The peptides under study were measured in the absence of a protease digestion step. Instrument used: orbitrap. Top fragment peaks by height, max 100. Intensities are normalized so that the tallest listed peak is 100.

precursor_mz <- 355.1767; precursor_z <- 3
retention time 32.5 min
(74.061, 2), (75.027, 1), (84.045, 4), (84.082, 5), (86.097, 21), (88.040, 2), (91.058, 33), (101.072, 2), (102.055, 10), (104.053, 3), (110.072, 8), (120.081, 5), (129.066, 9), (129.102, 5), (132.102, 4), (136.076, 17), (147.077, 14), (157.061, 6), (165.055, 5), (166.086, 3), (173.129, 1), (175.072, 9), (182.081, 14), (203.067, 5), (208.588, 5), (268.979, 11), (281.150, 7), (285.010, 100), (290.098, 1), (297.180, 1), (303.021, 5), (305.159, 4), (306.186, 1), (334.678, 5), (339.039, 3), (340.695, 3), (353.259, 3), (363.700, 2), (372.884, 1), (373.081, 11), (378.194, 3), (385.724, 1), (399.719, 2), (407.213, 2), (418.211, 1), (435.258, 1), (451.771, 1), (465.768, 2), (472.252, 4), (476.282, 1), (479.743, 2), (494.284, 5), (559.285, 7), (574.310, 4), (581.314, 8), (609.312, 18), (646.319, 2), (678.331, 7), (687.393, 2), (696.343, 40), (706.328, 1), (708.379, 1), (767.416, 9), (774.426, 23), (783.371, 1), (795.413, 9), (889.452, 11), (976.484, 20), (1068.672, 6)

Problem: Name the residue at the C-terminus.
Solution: Tyrosine, i.e. Y.

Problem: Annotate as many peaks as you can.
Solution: {"y6+": 774.426, "imm L/I": 86.097, "y8+": 976.484, "imm Y": 136.076, "a2+": 147.077, "y1+": 182.081, "y7+": 889.452, "b2+": 175.072, "imm H": 110.072, "y2+": 281.150, "b2-H2O+": 157.061, "SLRH internal": 494.284, "y4+": 574.310, "DSLR internal": 472.252, "y5+": 687.393, "imm D": 88.040, "b6+": 646.319, "y8-H2O++": 479.743, "b3+": 290.098, "b7+": 783.371, "y3+": 418.211}

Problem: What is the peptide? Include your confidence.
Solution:
  SSDSLRHVY (prob. 99%)